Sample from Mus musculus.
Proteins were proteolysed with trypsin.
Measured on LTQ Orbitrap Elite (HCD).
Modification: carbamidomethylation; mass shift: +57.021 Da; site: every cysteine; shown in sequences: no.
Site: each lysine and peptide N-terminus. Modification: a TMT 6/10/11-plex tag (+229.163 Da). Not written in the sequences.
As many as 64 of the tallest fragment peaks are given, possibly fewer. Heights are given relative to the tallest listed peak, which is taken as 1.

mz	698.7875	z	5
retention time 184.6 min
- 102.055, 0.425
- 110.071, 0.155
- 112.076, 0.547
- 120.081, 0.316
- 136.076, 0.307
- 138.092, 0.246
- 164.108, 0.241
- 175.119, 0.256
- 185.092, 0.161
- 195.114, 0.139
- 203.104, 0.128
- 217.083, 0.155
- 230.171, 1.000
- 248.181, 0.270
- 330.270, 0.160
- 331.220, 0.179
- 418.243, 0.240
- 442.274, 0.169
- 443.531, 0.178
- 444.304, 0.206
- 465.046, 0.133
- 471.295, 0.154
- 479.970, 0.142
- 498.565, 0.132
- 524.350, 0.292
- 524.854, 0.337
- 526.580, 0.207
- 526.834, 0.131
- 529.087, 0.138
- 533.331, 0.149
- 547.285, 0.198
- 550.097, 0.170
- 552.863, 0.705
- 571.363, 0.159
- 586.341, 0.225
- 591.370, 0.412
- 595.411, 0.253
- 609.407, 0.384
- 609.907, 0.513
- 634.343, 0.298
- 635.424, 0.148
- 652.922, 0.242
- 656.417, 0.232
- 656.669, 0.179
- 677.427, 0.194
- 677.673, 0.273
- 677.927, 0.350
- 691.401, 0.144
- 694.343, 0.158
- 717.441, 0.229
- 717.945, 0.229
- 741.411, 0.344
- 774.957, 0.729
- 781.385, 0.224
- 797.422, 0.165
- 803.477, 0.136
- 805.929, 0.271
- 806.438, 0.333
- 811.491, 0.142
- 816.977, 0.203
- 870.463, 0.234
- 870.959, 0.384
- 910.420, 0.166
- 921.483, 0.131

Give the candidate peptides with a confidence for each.
TLFVKGLSEDTTEETLKESFEGSVR
Est. probability: 99%
Runners-up: nothing close

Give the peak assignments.
102.055 -> imm E; 120.081 -> imm F; 175.119 -> y1; 230.171 -> tag ion; 331.220 -> b1; 418.243 -> y4; 444.304 -> b2; 524.350 -> b5^2; 524.854 -> b5^2 13C; 547.285 -> y5; 552.863 -> b6^2; 591.370 -> b3; 609.407 -> b7^2; 609.907 -> b7^2 13C; 634.343 -> y9^2; 652.922 -> b8^2; 694.343 -> y6; 717.441 -> b9^2; 717.945 -> b9^2 13C; 741.411 -> y11^2; 774.957 -> b10^2; 781.385 -> y7; 797.422 -> y12-NH3^2; 805.929 -> y12^2; 816.977 -> b11-NH3^2; 870.463 -> y13^2; 870.959 -> y13^2 13C; 910.420 -> y8

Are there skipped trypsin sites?
Missed cleavages: 2; C-terminal to K5 and K17.